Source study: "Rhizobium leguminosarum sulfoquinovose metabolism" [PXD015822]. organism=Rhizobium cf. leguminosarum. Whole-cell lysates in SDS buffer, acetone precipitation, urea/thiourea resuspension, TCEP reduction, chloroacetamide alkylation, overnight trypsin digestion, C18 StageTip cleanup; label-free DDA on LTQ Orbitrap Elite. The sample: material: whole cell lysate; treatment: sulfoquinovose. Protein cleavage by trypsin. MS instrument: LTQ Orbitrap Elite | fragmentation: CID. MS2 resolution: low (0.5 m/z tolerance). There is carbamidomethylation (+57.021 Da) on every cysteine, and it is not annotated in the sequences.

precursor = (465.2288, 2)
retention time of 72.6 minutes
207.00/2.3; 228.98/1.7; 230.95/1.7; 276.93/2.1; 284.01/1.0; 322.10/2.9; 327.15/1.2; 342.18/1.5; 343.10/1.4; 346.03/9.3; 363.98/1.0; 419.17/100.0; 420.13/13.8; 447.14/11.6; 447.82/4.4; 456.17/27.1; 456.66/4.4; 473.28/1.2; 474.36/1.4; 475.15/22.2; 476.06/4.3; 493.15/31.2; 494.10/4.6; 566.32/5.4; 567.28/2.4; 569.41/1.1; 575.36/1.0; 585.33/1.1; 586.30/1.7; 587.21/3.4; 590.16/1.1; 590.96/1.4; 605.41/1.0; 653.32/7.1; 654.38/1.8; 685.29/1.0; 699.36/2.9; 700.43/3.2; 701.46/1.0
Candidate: EFSFPFR (prob. 95%)
Precursor mass error: -1.3 ppm
Cleavages seen: 4 of 6
What each peak is:
207.00/2.3 <none>; 228.98/1.7 <none>; 230.95/1.7 <none>; 276.93/2.1 <b2>; 284.01/1.0 <none>; 322.10/2.9 <y2>; 327.15/1.2 <none>; 342.18/1.5 <none>; 343.10/1.4 <none>; 346.03/9.3 <b3-H2O>; 363.98/1.0 <none>; 419.17/100.0 <y3>; 420.13/13.8 <y3 isotope>; 447.14/11.6 <none>; 447.82/4.4 <none>; 456.17/27.1 <prec-H2O^2>; 456.66/4.4 <none>; 473.28/1.2 <none>; 474.36/1.4 <none>; 475.15/22.2 <none>; 476.06/4.3 <none>; 493.15/31.2 <b4-H2O>; 494.10/4.6 <b4-H2O isotope>; 566.32/5.4 <y4>; 567.28/2.4 <y4 isotope>; 569.41/1.1 <none>; 575.36/1.0 <none>; 585.33/1.1 <none>; 586.30/1.7 <none>; 587.21/3.4 <none>; 590.16/1.1 <none>; 590.96/1.4 <none>; 605.41/1.0 <none>; 653.32/7.1 <y5>; 654.38/1.8 <y5 isotope>; 685.29/1.0 <none>; 699.36/2.9 <none>; 700.43/3.2 <none>; 701.46/1.0 <none>